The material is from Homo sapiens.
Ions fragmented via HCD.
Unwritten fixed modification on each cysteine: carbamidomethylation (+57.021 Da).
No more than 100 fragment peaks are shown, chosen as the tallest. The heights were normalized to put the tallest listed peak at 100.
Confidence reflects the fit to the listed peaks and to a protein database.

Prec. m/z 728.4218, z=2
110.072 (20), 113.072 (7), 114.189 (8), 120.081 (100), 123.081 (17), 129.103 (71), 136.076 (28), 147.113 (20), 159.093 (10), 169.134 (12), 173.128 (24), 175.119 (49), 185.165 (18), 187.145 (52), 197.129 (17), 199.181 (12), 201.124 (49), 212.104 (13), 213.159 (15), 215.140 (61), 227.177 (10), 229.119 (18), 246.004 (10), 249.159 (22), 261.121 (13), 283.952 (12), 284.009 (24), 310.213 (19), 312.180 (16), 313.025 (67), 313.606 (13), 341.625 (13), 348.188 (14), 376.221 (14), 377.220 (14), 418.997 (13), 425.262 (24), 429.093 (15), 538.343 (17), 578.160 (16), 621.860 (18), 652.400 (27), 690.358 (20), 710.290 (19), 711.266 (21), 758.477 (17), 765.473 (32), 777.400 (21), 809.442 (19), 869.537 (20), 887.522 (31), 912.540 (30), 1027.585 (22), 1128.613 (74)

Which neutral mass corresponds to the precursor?
1454.829 Da, obtained as 2 × (m/z − 1.00728).

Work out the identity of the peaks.
175.12 [y1 +R]; 312.18 [y2 +H]; 425.26 [y3 +L]; 538.34 [y4 +I]; 652.40 [y5 +N]; 765.47 [y6 +I]; 912.54 [y7 +F]; 1027.59 [y8 +D]; 1128.61 [y9 +T]; 215.14 [b2 +LT]; 197.13 [b2-H2O]; 310.21 [b3-H2O]; 187.15 [a2]; 199.18 [int IL-CO]; 227.18 [int IL]; 110.07 [imm. H]; 120.08 [imm. F]

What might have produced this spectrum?
LTITDFINILHR, probability 99%